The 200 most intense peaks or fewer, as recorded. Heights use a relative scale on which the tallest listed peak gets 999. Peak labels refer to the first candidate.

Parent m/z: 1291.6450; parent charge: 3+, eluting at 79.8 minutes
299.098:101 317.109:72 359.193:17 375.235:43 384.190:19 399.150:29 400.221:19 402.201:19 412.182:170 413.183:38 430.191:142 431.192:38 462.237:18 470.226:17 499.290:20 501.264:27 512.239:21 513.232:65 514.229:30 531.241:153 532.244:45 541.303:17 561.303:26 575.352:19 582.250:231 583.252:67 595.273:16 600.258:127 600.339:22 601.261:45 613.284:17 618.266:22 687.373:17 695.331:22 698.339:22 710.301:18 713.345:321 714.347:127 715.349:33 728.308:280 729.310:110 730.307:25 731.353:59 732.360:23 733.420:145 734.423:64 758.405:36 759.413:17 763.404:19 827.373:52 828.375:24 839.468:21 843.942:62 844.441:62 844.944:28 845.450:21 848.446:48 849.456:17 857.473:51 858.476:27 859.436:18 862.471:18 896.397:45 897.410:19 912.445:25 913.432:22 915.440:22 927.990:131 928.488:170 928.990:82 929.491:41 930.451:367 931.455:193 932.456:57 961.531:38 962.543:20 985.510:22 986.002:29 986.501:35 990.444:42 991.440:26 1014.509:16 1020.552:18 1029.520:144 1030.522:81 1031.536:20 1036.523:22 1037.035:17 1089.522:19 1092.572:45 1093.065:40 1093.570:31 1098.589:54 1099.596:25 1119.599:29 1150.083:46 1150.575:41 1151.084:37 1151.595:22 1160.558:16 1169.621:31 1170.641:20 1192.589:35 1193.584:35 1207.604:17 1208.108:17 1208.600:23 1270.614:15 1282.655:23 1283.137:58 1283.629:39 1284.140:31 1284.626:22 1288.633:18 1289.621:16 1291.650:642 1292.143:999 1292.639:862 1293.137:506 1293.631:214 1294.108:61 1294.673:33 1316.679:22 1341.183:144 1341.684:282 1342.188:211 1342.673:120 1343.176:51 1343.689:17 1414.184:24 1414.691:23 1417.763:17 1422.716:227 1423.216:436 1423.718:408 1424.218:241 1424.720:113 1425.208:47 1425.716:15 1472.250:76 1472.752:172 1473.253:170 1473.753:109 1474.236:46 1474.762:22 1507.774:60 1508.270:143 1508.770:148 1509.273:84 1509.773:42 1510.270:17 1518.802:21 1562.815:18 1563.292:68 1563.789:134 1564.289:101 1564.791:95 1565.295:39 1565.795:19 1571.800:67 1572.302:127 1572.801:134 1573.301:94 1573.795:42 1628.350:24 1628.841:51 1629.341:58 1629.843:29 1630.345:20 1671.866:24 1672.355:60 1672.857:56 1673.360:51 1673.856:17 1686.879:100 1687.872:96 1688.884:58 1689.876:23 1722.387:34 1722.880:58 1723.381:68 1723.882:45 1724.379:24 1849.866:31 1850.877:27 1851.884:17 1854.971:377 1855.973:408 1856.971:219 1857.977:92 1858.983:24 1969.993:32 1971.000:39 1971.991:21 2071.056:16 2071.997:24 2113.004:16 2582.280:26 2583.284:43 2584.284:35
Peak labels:
- y3, 375.235
- y5, 575.352
- y7, 733.420
- y8, 848.446
- y9, 961.531
- y10, 1098.589
- y11, 1169.621
- y12, 1316.679
- y13, 1417.763
- y14, 1518.802
- y16, 1686.879
- y16++, 843.942
- y18, 1854.971
- y18++, 927.990
- y19, 1969.993
- y19++, 985.510
- y20, 2071.056
- y21++, 1092.572
- y22++, 1150.083
- y23++, 1207.604
- y25, 2582.280
- y26++, 1341.183
- y27++, 1422.716
- y28++, 1472.250
- y29++, 1507.774
- y30++, 1571.800
- y31++, 1628.350
- y32++, 1671.866
- y33++, 1722.387
- b3, 317.109
- b4, 430.191
- b5, 531.241
- b6, 618.266
- b7, 731.353
- b9, 930.451
- b10, 1029.520
- b11, 1192.589
- y25-H2O++, 1282.655
- y25-NH3++, 1283.137
- y27-NH3++, 1414.184
- y30-H2O++, 1562.815
- y30-NH3++, 1563.292
- b3-H2O, 299.098
- b4-H2O, 412.182
- b5-H2O, 513.232
- b6-H2O, 600.258
- b7-H2O, 713.345
- b9-H2O, 912.445
- b9-NH3, 913.432
- a4, 402.201
- precursor+++, 1291.650
- internal GSIT, 359.193
- internal PADD, 399.150
- internal SIQA, 400.221
- internal QAVY, 462.237
- internal PADDL, 512.239
- internal PADDLT, 613.284
- b4-H2O isotope, 413.183
- b4 isotope, 431.192
- b5 isotope, 532.244
- b6-H2O isotope, 601.261
- b7-H2O isotope, 714.347
- b7-H2O 2nd isotope, 715.349
- b7 isotope, 732.360
- y7 isotope, 734.423
- y16++ isotope, 844.441
- y16++ 2nd isotope, 844.944
- y16++ 3rd isotope, 845.450
- y8 isotope, 849.456
- y18++ isotope, 928.488
- y18++ 2nd isotope, 928.990
- y18++ 3rd isotope, 929.491
- b9 isotope, 931.455
- b9 2nd isotope, 932.456
- b10 isotope, 1030.522
- y21++ isotope, 1093.065
- y21++ 2nd isotope, 1093.570
- y10 isotope, 1099.596
- y22++ isotope, 1150.575
- y22++ 2nd isotope, 1151.084
- y22++ 3rd isotope, 1151.595
- b11 isotope, 1193.584
- y23++ isotope, 1208.108
- y23++ 2nd isotope, 1208.600
- y25-NH3++ isotope, 1283.629
- y25-NH3++ 2nd isotope, 1284.140
- y26++ isotope, 1341.684
- y26++ 2nd isotope, 1342.188
- y27-NH3++ isotope, 1414.691
- y27++ isotope, 1423.216
- y27++ 2nd isotope, 1423.718
- y27++ 3rd isotope, 1424.218
- y28++ isotope, 1472.752
- y28++ 2nd isotope, 1473.253
- y28++ 3rd isotope, 1473.753
- y29++ isotope, 1508.270
- y29++ 2nd isotope, 1508.770
- y29++ 3rd isotope, 1509.273
- y30-NH3++ isotope, 1563.789
- y30-NH3++ 2nd isotope, 1564.289
- y30-NH3++ 3rd isotope, 1564.791
- y30++ isotope, 1572.302
- y30++ 2nd isotope, 1572.801
- y30++ 3rd isotope, 1573.301
- y31++ isotope, 1628.841
- y31++ 2nd isotope, 1629.341
- y31++ 3rd isotope, 1629.843
- y32++ isotope, 1672.355
- y32++ 2nd isotope, 1672.857
- y32++ 3rd isotope, 1673.360
- y16 isotope, 1687.872
- y16 2nd isotope, 1688.884
- y16 3rd isotope, 1689.876
- y33++ isotope, 1722.880
- y33++ 2nd isotope, 1723.381
- y33++ 3rd isotope, 1723.882
- y18 isotope, 1855.973
- y18 2nd isotope, 1856.971
- y18 3rd isotope, 1857.977
- y19 isotope, 1971.000
- y19 2nd isotope, 1971.991
- y25 isotope, 2583.284
- y25 2nd isotope, 2584.284
Sequence: [+43.0058]-EGSITSIQAVYVPADDLTDPAPATTFAHLDGTTVLSR
Assignment confidence: 0.90
Modifications: carbamylation on the N-terminus
Explained intensity: 68%
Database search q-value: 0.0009
Protein: ATP synthase subunit beta (atpD, P26527)
Location: 308-344
Organism: Synechocystis sp.
Measured neutral mass: 3871.913 Da
Order not shown by the fragments: E1-S3, P13-A14, P20-A21, P22-A23, G31-T32, T33-V34, L35-R37

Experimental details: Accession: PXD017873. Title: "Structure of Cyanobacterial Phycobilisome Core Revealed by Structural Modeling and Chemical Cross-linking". This one is from Synechocystis sp. PCC 6803 substr. GT-S. The study aims to model the structure of the cyanobacterial phycobilisome core and its coupling to the photosystems. Isolated phycobilisome core preparations were cross-linked with an isotope-coded cross-linker, and the cross-links were identified by mass spectrometry. The cross-link restraints were combined with homology modeling. Sample details: treatment: BS3 chemical cross-linking. Enzyme: trypsin. Mass spectrometer: Q Exactive HF.